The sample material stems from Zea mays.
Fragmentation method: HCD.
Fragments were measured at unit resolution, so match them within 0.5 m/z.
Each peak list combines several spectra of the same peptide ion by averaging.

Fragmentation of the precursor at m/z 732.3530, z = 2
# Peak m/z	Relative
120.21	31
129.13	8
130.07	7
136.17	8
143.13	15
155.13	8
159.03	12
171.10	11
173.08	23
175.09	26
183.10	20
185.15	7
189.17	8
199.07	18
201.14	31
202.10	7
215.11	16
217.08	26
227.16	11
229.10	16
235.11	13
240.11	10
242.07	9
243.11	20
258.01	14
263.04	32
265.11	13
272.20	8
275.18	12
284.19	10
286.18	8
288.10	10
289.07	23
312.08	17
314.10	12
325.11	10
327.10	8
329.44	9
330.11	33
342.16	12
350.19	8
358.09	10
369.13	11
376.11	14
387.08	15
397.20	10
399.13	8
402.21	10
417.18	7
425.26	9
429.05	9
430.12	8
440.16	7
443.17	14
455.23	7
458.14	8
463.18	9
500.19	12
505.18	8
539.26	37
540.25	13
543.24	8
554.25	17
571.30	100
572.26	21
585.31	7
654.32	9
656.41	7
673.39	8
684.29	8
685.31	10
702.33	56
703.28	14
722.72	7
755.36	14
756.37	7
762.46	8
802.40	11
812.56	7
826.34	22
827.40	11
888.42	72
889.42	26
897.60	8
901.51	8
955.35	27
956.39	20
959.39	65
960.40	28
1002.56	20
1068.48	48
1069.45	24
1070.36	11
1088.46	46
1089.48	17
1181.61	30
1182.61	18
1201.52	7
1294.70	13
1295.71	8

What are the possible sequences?
FDIEAWMPGLER - secure

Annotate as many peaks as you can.
159.03 immonium W
175.09 y1
235.11 a2
263.04 b2
286.18 y2-18
358.09 b3-18
376.11 b3
399.13 y3-18
417.18 y3
505.18 b4
554.25 y5-17
571.30 y5
572.26 y5+i
684.29 y6-18
685.31 y6-17
702.33 y6
703.28 y6+i
762.46 b6
888.42 y7
889.42 y7+i
959.39 y8
960.40 y8+i
1088.46 y9
1089.48 y9+i
1201.52 y10

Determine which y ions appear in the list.
y1, y3, y5, y6, y7, y8, y9 and y10.

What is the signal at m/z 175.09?
The peak at m/z 175.09 is the ion y1, which here means the last residue (R), charge 1+.